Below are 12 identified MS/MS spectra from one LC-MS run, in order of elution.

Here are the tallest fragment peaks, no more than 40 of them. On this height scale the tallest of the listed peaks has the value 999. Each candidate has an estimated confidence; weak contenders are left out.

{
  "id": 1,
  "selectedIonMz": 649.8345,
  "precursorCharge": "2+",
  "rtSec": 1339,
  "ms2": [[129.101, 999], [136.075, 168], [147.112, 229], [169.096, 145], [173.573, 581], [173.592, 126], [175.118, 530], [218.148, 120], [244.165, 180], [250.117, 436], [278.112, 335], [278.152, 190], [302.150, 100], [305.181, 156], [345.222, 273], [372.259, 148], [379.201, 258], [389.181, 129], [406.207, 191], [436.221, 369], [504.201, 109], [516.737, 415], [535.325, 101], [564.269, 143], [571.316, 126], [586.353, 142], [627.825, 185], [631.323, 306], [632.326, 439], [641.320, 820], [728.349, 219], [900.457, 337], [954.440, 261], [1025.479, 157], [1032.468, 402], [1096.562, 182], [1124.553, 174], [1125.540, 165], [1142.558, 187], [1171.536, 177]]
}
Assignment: RNQPMTPEAVR, probability 99%
Modifications: none | Share of listed intensity explained: 30% | Bond coverage: 6 of 10 | Organism: Mus musculus | Order not shown by the fragments: N2-Q3, P4-T6, P7-E8
Ions assigned:
175.118: y1 +R
345.222: y3 +AV
571.316: y5 +PE
900.457: y8 +PMT
1142.558: y10 +NQ
728.349: b6
954.440: b8 +PE
1025.479: b9 +A
1124.553: b10 +V
1125.540: y10-NH3
641.320: p-NH3++

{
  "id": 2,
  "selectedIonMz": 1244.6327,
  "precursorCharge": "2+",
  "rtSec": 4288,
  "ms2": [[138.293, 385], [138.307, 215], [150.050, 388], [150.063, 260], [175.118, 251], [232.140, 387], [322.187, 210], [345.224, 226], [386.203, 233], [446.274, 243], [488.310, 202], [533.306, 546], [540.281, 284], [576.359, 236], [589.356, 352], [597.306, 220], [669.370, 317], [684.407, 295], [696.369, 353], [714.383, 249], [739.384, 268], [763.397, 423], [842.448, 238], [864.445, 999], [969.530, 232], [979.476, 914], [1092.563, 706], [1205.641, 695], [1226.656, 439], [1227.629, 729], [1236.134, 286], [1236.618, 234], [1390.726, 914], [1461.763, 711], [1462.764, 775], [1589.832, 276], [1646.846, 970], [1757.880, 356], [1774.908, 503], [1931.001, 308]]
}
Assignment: LGSQATGVQGQAGQLLDTTESTLGR, probability 99%
Modifications: none | Share of listed intensity explained: 72% | Bond coverage: 17 of 24 | Organism: Mus musculus | Order not shown by the fragments: L1-Q4, A5-T6, G7-V8, G13-Q14, T19-E20
Ions assigned:
175.118: y1 +R
232.140: y2 +G
345.224: y3 +L
446.274: y4 +T
533.306: y5 +S
763.397: y7 +TE
864.445: y8 +T
979.476: y9 +D
1092.563: y10 +L
1205.641: y11 +L
1390.726: y13 +GQ
1461.763: y14 +A
1589.832: y15 +Q
1646.846: y16 +G
1774.908: y17 +Q
1931.001: y19 +GV
386.203: b4
714.383: b8
842.448: b9 +Q
1757.880: y17-NH3
540.281: b6-H2O
597.306: b7-H2O
696.369: b8-H2O
1236.134: p-NH3++
1462.764: y14 13C

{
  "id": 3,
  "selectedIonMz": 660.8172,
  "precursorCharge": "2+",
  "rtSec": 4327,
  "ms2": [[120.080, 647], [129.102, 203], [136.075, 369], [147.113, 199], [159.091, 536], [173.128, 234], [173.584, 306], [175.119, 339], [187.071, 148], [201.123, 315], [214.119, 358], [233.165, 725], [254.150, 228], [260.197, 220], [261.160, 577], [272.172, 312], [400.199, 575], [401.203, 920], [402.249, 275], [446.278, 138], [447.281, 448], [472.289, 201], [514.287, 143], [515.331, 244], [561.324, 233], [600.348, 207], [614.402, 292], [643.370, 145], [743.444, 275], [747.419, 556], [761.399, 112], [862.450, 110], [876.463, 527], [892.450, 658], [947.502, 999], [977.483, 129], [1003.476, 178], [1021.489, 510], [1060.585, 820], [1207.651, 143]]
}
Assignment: EGIEC[Methylthio]EVINLR, probability 99%
Modifications: methylthio (MMTS) blocking on C5 | Share of listed intensity explained: 20% | Bond coverage: 8 of 10 | Organism: Mus musculus | Order not shown by the fragments: E1-G2, N9-L10
Ions assigned:
175.119: y1 +R
402.249: y3 +NL
515.331: y4 +I
614.402: y5 +V
743.444: y6 +E
892.450: y7 +C[Methylthio]
1021.489: y8 +E
187.071: b2 +EG
1003.476: y8-H2O
Likely also present: LFLAEFQSIPR, 2+, precursor 660.87. Ions: b2 261.160, y2 272.172, y4 472.289, y5 600.348, y6 747.419, y7 876.463, y8 947.502, y9 1060.585, y10 1207.651

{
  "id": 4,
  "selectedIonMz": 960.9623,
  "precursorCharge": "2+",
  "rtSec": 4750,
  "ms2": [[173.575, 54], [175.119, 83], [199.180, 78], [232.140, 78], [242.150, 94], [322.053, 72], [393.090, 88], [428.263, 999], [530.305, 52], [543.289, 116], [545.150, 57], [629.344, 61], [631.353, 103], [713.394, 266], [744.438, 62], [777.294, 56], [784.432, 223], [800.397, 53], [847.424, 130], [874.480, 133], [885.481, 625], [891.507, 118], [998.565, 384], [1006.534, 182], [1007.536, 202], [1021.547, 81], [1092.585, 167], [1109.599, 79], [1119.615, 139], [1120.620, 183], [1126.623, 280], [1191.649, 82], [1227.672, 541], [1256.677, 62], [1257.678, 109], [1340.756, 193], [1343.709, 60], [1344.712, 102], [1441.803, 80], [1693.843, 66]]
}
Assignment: AC[Methylthio]GDSTLTQITAGLDPVGR, probability 99%
Modifications: methylthio (MMTS) blocking on C2 | Share of listed intensity explained: 65% | Bond coverage: 13 of 18 | Organism: Mus musculus | Order not shown by the fragments: A1-D4, G13-L14, P16-V17
Ions assigned:
175.119: y1 +R
232.140: y2 +G
428.263: y4 +PV
543.289: y5 +D
713.394: y7 +GL
784.432: y8 +A
885.481: y9 +T
998.565: y10 +I
1126.623: y11 +Q
1227.672: y12 +T
1340.756: y13 +L
1441.803: y14 +T
393.090: b4
1109.599: y11-NH3
777.294: b8-H2O
242.150: int(QI)
322.053: int(C[Methylthio]GD)
Likely also present: IISDFSHLDFITGLNAR, 2+, precursor 960.00. Ions: y5 530.305, y6 631.353, y7 744.438, b7 800.397, y8 891.507, y9 1006.534, y10 1119.615, y11 1256.677, y12 1343.709

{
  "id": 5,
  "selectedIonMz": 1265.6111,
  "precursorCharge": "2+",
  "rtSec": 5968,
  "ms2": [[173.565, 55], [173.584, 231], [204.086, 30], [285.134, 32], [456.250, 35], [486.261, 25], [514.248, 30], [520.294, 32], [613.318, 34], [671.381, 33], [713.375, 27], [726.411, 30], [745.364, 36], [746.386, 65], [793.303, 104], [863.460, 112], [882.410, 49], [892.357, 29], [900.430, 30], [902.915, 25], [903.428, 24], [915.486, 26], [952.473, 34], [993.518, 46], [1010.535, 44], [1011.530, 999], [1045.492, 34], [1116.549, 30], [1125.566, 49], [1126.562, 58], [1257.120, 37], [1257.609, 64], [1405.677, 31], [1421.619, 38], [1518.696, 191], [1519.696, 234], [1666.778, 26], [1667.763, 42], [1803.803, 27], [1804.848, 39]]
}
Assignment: LDINLLDNVVNC[Methylthio]LYHGEGAQQR, probability 90%
Modifications: methylthio (MMTS) blocking on C12 | Share of listed intensity explained: 6% | Bond coverage: 4 of 21 | Organism: Mus musculus | Order not shown by the fragments: L1-N4, L5-V10, N11-L13, Y14-H15, G16-R22
Ions assigned:
745.364: y7
1045.492: y9 +YH
1421.619: y12 +NC[Methylthio]L
456.250: b4
1257.120: p-NH3++
Likely also present: LGIDDLVHFDFMDPPAPETLMR, 2+, precursor 1265.11. Ions: y4 520.294, b7 726.411, b9 1010.535, b10 1125.566, y10 1126.562, y11 1257.609, y13 1519.696, y14 1666.778

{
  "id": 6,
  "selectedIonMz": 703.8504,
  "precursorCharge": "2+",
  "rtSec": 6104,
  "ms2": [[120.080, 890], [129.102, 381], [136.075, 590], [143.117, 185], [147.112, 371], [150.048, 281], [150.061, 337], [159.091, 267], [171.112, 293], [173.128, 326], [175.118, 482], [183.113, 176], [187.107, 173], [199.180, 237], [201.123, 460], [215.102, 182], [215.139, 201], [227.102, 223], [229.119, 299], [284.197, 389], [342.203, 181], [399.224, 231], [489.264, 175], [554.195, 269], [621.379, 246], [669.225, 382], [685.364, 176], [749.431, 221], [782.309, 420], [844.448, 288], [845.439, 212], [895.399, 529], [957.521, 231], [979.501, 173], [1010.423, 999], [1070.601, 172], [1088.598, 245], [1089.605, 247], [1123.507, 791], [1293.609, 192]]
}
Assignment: LGILDLLDEEC[Methylthio]K, probability 99%
Modifications: methylthio (MMTS) blocking on C11 | Share of listed intensity explained: 43% | Bond coverage: 9 of 11 | Order not shown by the fragments: E9-C11
Ions assigned:
147.112: y1 +K
554.195: y4 +EEC[Methylthio]
669.225: y5 +D
782.309: y6 +L
895.399: y7 +L
1010.423: y8 +D
1123.507: y9 +L
1293.609: y11 +GI
171.112: b2 +LG
284.197: b3 +I
129.102: y1-H2O
143.117: a2
342.203: int(ILD)
399.224: int(GILD)

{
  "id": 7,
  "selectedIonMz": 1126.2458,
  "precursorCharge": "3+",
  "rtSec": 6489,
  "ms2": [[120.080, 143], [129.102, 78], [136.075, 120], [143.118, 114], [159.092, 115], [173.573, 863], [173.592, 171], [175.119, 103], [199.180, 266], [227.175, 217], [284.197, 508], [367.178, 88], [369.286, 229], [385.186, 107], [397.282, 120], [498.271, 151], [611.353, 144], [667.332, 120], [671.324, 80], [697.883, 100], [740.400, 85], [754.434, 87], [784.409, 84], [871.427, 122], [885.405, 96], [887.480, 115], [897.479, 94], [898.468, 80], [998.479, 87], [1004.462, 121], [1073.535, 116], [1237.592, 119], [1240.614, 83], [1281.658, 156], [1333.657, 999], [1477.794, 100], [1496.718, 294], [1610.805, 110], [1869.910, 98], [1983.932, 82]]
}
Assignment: LIGIIEEEPTWIIMELYPYGELGHYLER, probability 90%
Modifications: none | Share of listed intensity explained: 61% | Bond coverage: 11 of 27 | Organism: Mus musculus | Order not shown by the fragments: I5-E8, P9-W11, M14-L16, P18-Y19, G20-E21, L22-E27
Ions assigned:
175.119: y1 +R
887.480: y7
1073.535: y9 +GE
1333.657: y11 +PY
667.332: y11++
1496.718: y12 +Y
1869.910: y15 +MEL
1240.614: y20++
227.175: b2 +LI
284.197: b3 +G
397.282: b4 +I
897.479: b8
1281.658: b11 +PTW
199.180: a2
369.286: a4
367.178: int(PTW-H2O)
385.186: int(PTW)
498.271: int(PTWI)
611.353: int(PTWII)
136.075: imm(Y)
159.092: imm(W)

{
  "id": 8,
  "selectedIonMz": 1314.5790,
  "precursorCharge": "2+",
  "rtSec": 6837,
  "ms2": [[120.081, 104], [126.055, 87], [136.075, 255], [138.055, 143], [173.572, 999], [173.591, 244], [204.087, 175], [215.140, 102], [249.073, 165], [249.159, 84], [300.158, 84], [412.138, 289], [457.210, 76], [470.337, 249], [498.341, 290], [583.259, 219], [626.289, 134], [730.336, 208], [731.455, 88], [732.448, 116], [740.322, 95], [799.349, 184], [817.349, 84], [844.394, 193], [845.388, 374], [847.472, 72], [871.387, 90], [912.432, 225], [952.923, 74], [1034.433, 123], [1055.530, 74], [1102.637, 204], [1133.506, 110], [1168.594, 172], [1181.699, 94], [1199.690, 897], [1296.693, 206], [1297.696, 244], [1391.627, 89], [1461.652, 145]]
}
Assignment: C[Methylthio]VYITPMEALAEQVYMDWYEK, probability 90%
Modifications: methylthio (MMTS) blocking on C1 | Share of listed intensity explained: 15% | Bond coverage: 6 of 20 | Organism: Mus musculus | Order not shown by the fragments: C1-V2, I4-L10, A11-Q13, Y15-M16, D17-K21
Ions assigned:
740.322: y5
1034.433: y7 +YM
1133.506: y8 +V
1461.652: y11 +AEQ
249.073: b2 +C[Methylthio]V
412.138: b3 +Y
136.075: imm(Y)

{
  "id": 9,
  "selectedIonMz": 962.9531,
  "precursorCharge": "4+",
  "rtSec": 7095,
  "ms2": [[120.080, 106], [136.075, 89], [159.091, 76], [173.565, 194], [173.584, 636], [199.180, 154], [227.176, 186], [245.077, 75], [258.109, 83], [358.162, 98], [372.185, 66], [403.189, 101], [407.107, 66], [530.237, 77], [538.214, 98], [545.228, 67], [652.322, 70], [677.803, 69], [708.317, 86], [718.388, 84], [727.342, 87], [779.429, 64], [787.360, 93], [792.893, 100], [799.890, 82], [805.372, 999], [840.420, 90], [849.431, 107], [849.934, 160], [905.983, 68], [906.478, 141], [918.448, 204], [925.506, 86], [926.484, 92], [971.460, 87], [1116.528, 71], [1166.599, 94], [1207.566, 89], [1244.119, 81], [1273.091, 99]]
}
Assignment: ILC[Methylthio]PGGEGFRPNPITVILEDIDEC[Methylthio]QELPGLC[Methylthio]QGGK, probability 90%
Modifications: methylthio (MMTS) blocking on C3, methylthio (MMTS) blocking on C24 and methylthio (MMTS) blocking on C31 | Share of listed intensity explained: 59% | Bond coverage: 9 of 34 | Organism: Mus musculus | Order not shown by the fragments: C3-G5, G6-T15, L18-E26, G29-L30, C31-K35
Ions assigned:
538.214: y5
708.317: y7 +GL
805.372: y8 +P
403.189: y8++
918.448: y9 +L
227.176: b2 +IL
530.237: b5 +C[Methylthio]PG
799.890: b15++
849.431: b16++ +V
905.983: b17++ +I
372.185: y4-NH3
1273.091: y23-NH3++
358.162: b3-H2O
840.420: b16-H2O++
199.180: a2
245.077: int(ED)
258.109: int(QE)
407.107: int(EC[Methylthio]Q)
120.080: imm(F)
849.934: b16++ 13C
906.478: b17++ 13C

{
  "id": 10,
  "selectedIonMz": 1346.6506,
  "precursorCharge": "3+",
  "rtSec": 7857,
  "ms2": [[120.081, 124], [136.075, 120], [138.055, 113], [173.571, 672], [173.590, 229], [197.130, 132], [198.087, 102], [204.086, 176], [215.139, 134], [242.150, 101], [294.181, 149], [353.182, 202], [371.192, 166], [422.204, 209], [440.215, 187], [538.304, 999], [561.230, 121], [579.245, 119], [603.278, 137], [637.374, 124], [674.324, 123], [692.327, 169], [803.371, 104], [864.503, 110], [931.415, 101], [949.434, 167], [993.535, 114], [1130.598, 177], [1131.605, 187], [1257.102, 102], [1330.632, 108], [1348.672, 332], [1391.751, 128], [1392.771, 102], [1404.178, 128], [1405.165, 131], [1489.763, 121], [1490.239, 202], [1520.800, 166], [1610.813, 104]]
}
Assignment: ELQSYAQEIGIFFTASGMDEMAVEFLHELNVPFFK, probability 90%
Modifications: none | Share of listed intensity explained: 53% | Bond coverage: 9 of 34 | Organism: Mus musculus | Order not shown by the fragments: E1-Q3, S4-A6, Q7-E8, I9-L26, L29-N30, P32-F33, F34-K35
Ions assigned:
294.181: y2 +FK
538.304: y4 +PF
637.374: y5 +V
864.503: y7 +LN
993.535: y8 +E
1130.598: y9 +H
371.192: b3 +ELQ
692.327: b6 +SYA
949.434: b8 +QE
353.182: b3-H2O
440.215: b4-H2O
603.278: b5-H2O
674.324: b6-H2O
803.371: b7-NH3
931.415: b8-H2O
215.139: a2
197.130: int(VP)
242.150: int(LQ)
120.081: imm(F)
136.075: imm(Y)
1131.605: y9 13C

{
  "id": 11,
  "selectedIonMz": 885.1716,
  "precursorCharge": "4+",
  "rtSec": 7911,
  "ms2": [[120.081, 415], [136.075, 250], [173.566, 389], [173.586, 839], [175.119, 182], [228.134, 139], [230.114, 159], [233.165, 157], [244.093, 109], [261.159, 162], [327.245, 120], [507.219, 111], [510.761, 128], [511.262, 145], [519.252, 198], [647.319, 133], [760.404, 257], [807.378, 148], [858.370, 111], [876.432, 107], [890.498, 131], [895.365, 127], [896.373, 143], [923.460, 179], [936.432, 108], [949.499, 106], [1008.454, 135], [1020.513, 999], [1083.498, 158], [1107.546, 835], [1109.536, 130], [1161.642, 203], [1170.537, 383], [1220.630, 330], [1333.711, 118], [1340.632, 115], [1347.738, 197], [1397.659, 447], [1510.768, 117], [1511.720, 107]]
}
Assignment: TQNYMQELMENAVFTFEQLLSPYLQGEASR, probability 90%
Modifications: none | Share of listed intensity explained: 53% | Bond coverage: 13 of 29 | Organism: Mus musculus | Order not shown by the fragments: T1-Q2, N3-Y4, M5-E7, M9-Q18, G26-S29
Ions assigned:
175.119: y1 +R
519.252: y5
647.319: y6 +Q
760.404: y7 +L
923.460: y8 +Y
1020.513: y9 +P
510.761: y9++
1107.546: y10 +S
1220.630: y11 +L
1333.711: y12 +L
230.114: b2 +TQ
507.219: b4 +NY
895.365: b7 +MQE
1008.454: b8 +L
244.093: int(EN)
120.081: imm(F)
136.075: imm(Y)
511.262: y9++ 13C
896.373: b7 13C

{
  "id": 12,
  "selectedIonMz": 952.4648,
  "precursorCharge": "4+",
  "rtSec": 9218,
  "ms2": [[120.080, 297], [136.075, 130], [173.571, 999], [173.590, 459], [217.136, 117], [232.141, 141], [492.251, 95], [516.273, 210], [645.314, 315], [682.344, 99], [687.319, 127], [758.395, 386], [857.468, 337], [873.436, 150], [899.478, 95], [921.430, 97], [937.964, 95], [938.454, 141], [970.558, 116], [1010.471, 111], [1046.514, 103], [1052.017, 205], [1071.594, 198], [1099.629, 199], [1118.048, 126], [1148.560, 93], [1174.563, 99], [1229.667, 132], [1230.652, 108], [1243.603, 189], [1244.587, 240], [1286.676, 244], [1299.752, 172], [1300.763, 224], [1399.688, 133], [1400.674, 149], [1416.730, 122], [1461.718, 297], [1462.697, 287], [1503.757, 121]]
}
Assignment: NSLTFVHVTEDFAIMDLENQSEGGTTIVIEFHGR, probability 90%
Modifications: none | Share of listed intensity explained: 38% | Bond coverage: 11 of 33 | Organism: Mus musculus | Order not shown by the fragments: N1-D11, F12-A13, I14-E22, G24-T25, F31-H32, G33-R34
Ions assigned:
232.141: y2 +GR
516.273: y4 +FH
645.314: y5 +E
758.395: y6 +I
857.468: y7 +V
970.558: y8 +I
1071.594: y9 +T
1229.667: y11 +GT
1286.676: y12 +G
1243.603: b11
1461.718: b13 +FA
687.319: b12-NH3++
120.080: imm(F)

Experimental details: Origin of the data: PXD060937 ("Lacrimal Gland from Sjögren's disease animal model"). Species sampled: Mus musculus. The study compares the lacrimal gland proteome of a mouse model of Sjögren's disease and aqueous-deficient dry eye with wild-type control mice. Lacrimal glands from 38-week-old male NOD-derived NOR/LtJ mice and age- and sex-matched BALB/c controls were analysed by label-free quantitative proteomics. Sample details: material: lacrimal gland; strain: NOR/LtJ (NOD-derived); health: Sjögren's disease model (dry eye); time: 38 weeks of age; extract: urea lysate, S-Trap tryptic digest. Enzyme used for proteolysis: trypsin. For these measurements the instrument was Orbitrap Fusion ETD and fragmentation was done by HCD.